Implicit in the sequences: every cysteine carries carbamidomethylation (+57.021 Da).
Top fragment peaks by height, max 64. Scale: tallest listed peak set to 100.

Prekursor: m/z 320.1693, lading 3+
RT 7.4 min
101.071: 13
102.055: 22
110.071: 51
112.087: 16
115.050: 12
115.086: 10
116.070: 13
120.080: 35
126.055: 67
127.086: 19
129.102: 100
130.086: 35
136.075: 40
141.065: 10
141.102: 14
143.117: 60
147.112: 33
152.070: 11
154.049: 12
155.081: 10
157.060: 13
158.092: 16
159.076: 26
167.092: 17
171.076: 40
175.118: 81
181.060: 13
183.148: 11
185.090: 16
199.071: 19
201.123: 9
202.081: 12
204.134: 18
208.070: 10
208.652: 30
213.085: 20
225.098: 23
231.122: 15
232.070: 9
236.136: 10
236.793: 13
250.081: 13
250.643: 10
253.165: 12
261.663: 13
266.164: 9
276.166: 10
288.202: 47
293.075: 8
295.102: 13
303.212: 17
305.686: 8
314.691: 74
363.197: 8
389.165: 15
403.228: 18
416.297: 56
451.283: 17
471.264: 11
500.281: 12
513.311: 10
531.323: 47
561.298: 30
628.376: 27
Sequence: ESNPDLRK (confidence 0.98)
Modified residues: none
Chemical formula: C39H67N13O15
Calculated monoisotopic mass: 957.4880 Da
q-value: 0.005
Measured neutral mass: 957.486 Da
Residues whose order the peaks leave open: E1-N3
Fragment ions: y1 at 147.112; y2 at 303.212; y3 at 416.297; y3(2+) at 208.652; y4 at 531.323; y4(2+) at 266.164; y5 at 628.376; y5(2+) at 314.691; y1-H2O at 129.102; y1-NH3 at 130.086; y4-H2O at 513.311; y5-H2O(2+) at 305.686; y6-NH3(2+) at 363.197; b2-H2O at 199.071; a1 at 102.055; imm. R-NH3 at 112.087

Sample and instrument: Enzyme: trypsin. The mass spectrometer used was Q Exactive HF, with HCD as the fragmentation method.